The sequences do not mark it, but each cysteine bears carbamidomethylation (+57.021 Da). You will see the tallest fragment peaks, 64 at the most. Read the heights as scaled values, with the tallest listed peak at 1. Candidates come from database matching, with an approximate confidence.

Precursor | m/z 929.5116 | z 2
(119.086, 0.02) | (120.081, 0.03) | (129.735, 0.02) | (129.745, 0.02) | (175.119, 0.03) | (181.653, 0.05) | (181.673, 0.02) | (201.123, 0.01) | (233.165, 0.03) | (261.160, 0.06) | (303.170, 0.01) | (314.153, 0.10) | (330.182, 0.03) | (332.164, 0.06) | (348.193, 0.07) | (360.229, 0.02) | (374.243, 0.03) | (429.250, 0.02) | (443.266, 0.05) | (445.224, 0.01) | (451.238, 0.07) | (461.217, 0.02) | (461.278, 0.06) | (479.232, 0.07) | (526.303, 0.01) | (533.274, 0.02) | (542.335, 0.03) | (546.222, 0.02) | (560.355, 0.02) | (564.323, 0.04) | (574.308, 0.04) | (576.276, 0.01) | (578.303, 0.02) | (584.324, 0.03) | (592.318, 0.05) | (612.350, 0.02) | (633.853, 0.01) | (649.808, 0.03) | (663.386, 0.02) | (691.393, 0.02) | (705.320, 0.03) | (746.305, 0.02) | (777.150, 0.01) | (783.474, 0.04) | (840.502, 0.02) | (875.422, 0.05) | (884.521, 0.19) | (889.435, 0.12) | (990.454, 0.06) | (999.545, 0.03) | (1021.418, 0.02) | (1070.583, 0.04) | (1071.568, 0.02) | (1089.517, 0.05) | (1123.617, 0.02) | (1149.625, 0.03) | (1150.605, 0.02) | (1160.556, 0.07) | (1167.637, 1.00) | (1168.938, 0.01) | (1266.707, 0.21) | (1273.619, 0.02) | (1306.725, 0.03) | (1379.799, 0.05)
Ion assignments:
175.119 → y1
783.474 → y7
884.521 → y8
999.545 → y9
1070.583 → y10
1167.637 → y11
584.324 → y11++
1266.707 → y12
633.853 → y12++
1379.799 → y13
332.164 → b3
479.232 → b4
592.318 → b5
1149.625 → y11-H2O
1150.605 → y11-NH3
314.153 → b3-H2O
574.308 → b5-H2O
451.238 → a4
564.323 → a5
201.123 → int. SL
233.165 → int. LF-CO
261.160 → int. LF
330.182 → int. SLF-H2O
348.193 → int. SLF
360.229 → int. FIV
374.243 → int. LFI
461.278 → int. SLFI
120.081 → immonium F
Best candidate: MSLFIVPADTPGIEIVR
Confidence: 99%
PTMs: none
Elemental formula: C85H140N20O24S
Mass error: +0.9 ppm
Explained intensity: 70%
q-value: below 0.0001
Source protein: Probable acyl-CoA dehydrogenase FadE1 (fadE1, P96808)
Position in protein: 208-224
Protein's organism: Mycobacterium tuberculosis
Measured neutral mass: 1857.009 Da
Order not fixed by the main ion series: M1-L3, P11-V16
Apparently also in the isolation window: SGTPDVASAVGMATAAQIAVDGLEENSAR, 3+, precursor 930.12. Ions: y5 576.276, y6 705.320, y8 875.422, y9 990.454, y10 1089.517, y11 1160.556

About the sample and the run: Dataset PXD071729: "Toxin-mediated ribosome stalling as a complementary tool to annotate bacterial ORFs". The biological source of the sample is Mycobacterium tuberculosis H37Rv. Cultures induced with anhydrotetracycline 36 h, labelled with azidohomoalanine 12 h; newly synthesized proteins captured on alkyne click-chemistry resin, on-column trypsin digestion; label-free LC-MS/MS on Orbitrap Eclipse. Protease used: trypsin. MS used: Orbitrap Eclipse.